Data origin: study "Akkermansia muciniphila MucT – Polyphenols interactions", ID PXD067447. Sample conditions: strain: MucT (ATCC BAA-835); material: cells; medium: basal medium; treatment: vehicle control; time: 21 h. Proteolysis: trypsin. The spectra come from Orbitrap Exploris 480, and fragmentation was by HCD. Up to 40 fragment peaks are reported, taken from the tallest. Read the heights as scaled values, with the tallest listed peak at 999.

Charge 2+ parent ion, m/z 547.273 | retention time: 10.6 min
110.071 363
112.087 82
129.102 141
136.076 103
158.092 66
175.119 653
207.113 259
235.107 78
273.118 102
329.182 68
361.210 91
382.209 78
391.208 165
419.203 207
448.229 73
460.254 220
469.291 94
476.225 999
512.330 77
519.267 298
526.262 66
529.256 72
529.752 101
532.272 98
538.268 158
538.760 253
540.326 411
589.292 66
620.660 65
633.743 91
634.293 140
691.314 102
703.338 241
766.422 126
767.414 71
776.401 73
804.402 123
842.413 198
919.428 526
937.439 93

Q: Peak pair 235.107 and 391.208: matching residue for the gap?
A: The spacing comes out at 156.101. That corresponds to arginine (R), residue mass 156.101.

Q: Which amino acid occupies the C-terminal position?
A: The residue is arginine (R).

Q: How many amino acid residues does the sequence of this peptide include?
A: The peptide is 9 residues long.

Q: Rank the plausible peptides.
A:
1. SFRNEGIDR (confidence 99%)

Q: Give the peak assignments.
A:
y1 175.119
y4 460.254
y5 589.292
y6 703.338
b2 235.107
b3 391.208
b5 634.293
b6 691.314
b7 804.402
b8 919.428
y1-NH3 158.092
y2-NH3 273.118
y7-NH3 842.413
a2 207.113
a7 776.401
precursor-H2O++ 538.268
precursor-NH3++ 538.760
R-NH3 immonium 112.087

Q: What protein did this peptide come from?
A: Lysine--tRNA ligase (lysS, B2UQ97), residues 250 to 258.

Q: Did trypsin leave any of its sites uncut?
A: 1 missed, following R3.

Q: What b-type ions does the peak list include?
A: b2, b3, b5, b6, b7 and b8.

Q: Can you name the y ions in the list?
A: y1, y4, y5 and y6.